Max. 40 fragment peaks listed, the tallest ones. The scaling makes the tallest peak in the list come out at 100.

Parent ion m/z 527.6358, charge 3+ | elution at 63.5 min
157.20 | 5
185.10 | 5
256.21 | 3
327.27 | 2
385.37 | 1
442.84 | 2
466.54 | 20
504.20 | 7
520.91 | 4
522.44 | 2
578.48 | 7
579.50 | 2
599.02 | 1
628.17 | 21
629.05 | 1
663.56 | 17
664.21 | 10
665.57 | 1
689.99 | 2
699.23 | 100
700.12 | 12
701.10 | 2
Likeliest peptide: ALAAVDYINKHLPR
Probability correct: 99%
Elemental formula: C72H117N21O19
Calculated mass: 1579.8835 Da
Precursor error: +1.3 ppm
Explained intensity: 80%
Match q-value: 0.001
Organism: Bos taurus
Specificity: one end was not made by the enzyme
Peak labels: 185.10 (b2), 256.21 (b3), 327.27 (b4), 442.84 (y11+++), 466.54 (b9++ or y12+++), 520.91 (y8++), 578.48 (y9++), 628.17 (y10++), 663.56 (y11++), 699.23 (y12++)

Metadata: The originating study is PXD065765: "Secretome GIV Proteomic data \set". Taxon: Grouper iridovirus. Conditions of this sample: strain: grouper kidney (GK) cell line; material: culture supernatant (secretome); treatment: Grouper iridovirus infection; dose: MOI 0.1; time: 24 hours post infection; extract: 0.1 µm filtered, 3 kDa concentrated supernatant proteins. The digest was prepared with trypsin. Mass spectrometer LTQ Orbitrap Velos, fragmentation CID. Fragment tolerance: 0.5 m/z.